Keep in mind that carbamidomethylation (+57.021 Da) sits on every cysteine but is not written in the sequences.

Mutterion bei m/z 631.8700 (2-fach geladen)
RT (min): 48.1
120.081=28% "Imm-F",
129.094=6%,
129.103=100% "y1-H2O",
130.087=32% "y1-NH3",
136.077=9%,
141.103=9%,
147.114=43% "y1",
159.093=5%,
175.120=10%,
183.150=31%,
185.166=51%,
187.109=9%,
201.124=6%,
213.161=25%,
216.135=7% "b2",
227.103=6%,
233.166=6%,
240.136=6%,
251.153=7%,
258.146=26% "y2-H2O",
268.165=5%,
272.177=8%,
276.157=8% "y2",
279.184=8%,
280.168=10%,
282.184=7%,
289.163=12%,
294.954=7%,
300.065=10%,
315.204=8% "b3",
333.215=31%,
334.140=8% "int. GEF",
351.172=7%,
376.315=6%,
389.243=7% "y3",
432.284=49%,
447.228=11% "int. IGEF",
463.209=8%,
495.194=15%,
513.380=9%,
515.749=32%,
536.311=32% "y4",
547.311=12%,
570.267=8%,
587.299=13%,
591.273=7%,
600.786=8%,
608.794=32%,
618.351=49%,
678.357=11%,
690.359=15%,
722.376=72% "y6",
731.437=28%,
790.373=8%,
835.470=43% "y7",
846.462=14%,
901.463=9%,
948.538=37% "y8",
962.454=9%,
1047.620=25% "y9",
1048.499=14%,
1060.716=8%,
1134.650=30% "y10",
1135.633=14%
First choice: KSVLIGEFLEK
How sure: 0.90
PTMs: none
Chemical formula: C59H99N13O17
From protein: mRNA cap guanine-N(7) methyltransferase (RNMT, O43148)
Residues: 180-190
Measured neutral mass: 1261.725 Da
Order not shown by the fragments: G6-E7

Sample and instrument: The material is from Homo sapiens. Tandem mass spectra were obtained by HCD.